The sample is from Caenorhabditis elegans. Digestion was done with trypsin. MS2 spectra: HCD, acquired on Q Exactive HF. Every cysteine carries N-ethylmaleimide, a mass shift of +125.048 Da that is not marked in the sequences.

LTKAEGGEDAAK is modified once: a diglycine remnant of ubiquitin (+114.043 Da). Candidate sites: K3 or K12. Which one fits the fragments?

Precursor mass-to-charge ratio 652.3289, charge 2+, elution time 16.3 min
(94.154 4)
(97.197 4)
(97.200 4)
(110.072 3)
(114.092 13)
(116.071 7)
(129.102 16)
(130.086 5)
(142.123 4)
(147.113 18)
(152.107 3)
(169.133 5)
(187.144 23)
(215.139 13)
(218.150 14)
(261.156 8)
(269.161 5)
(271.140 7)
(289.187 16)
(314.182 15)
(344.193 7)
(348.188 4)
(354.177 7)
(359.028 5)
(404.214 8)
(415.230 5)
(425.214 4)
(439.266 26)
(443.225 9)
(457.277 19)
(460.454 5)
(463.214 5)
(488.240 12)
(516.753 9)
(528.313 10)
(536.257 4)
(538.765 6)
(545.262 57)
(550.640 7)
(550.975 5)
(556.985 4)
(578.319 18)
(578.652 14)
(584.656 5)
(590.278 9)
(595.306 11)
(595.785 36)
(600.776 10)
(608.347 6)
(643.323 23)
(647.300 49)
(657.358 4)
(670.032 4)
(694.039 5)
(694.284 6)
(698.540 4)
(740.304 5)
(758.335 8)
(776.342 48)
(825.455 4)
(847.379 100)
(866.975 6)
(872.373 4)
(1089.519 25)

The location is K3: LTK[+114.0429]AEGGEDAAK. The observation of b3 at 457.277, y8 at 776.342 and y9 at 847.379 is consistent with K3 and inconsistent with K12.

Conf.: firm
Fragment ions:
* 847.379 = y9
* 545.262 = y10++
* 647.300 = y7
* 776.342 = y8
* 595.785 = y11++
* 439.266 = b3-H2O
* 1089.519 = y10
* 643.323 = prec-H2O++
* 187.144 = a2
* 457.277 = b3
* 147.113 = y1
* 129.102 = y1-H2O
* 289.187 = y3
* 314.182 = internal K[+114.0429]A
* 218.150 = y2
* 215.139 = b2
* 528.313 = b4
* 590.278 = y6
* 443.225 = internal K[+114.0429]AE
* 404.214 = y4
* 758.335 = y8-H2O
* 344.193 = internal TK[+114.0429]
* 130.086 = y1-NH3
* 415.230 = internal TK[+114.0429]A
* 425.214 = internal K[+114.0429]AE-H2O
* 536.257 = y10-H2O++
* 657.358 = b5